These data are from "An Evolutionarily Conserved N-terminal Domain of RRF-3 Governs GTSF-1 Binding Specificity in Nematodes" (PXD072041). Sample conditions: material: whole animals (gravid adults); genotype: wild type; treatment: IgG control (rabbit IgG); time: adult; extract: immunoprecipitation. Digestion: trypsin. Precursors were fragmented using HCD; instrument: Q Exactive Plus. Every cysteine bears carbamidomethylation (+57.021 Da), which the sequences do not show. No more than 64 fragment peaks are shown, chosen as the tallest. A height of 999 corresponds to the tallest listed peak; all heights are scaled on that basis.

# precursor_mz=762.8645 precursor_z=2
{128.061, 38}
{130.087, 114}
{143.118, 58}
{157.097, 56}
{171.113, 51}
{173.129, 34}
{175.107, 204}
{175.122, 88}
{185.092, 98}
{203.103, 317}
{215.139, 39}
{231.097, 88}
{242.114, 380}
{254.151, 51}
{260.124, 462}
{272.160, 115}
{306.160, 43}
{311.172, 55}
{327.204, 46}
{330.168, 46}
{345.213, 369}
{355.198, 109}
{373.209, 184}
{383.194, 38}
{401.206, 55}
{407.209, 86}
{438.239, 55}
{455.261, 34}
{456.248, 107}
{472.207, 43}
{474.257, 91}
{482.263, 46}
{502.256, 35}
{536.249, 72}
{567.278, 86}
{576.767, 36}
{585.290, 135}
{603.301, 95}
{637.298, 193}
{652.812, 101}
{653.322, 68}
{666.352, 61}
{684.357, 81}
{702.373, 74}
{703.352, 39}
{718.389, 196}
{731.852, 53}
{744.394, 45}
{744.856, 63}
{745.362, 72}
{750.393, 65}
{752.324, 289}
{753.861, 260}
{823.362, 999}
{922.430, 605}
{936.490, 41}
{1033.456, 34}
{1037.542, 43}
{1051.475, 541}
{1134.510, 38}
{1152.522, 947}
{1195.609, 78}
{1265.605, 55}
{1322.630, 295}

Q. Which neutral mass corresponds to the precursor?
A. 1523.714 Da, i.e. (m/z − 1.00728) × 2.

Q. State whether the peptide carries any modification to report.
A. None to report.

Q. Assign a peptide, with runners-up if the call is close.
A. TSAITEVADTETMR [confident, 99%]

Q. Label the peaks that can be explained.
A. 143.12: int VA-CO, 171.11: int VA, 175.12: y1, 203.10: int TE-CO, 215.14: int IT, 231.10: int TE, 242.11: b3-H2O, 254.15: int SAI-H2O, 260.12: b3, 272.16: int SAI, 306.16: y2, 330.17: int TEV, 345.21: a4, 355.20: b4-H2O, 373.21: b4, 401.21: int TEVA, 407.21: y3, 456.25: b5-H2O, 474.26: b5, 536.25: y4, 576.77: y10(2+), 585.29: b6-H2O, 603.30: b6, 637.30: y5, 684.36: b7-H2O, 702.37: b7, 752.32: y6, 753.86: p-H2O(2+), 823.36: y7, 922.43: y8, 1033.46: y9-H2O, 1051.48: y9, 1134.51: y10-H2O, 1152.52: y10, 1265.61: y11

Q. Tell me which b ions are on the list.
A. b3, b4, b5, b6 and b7.

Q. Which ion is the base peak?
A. m/z 823.362 = y7; the last 7 residues (ADTETMR), charge 1+.

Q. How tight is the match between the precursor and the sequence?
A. Referenced to the computed m/z of 762.8641, the error is +0.5 ppm.